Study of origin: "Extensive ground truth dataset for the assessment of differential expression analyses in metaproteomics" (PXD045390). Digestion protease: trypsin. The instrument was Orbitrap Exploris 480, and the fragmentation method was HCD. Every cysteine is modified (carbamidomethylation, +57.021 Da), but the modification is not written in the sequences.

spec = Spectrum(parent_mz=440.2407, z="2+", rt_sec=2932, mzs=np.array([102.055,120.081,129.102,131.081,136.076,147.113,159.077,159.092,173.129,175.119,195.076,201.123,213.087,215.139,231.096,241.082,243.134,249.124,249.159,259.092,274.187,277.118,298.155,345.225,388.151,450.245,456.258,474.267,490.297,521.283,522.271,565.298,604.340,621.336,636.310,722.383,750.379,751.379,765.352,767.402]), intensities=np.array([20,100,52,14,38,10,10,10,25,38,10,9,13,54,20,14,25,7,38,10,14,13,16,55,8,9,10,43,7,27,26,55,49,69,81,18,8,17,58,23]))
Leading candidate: KEFEGLR as its M+1 isotope
Match probability: 0.80
Also possible: KWPSFSK, 0.15
Measured neutral mass: 878.467 Da (M+1 peak)
Marked peaks for the first candidate:
mz,ion
102.055,immonium E
120.081,immonium F
175.119,y1
345.225,y3
456.258,y4-H2O
474.267,y4
621.336,y5
750.379,y6
751.379,y6 M+1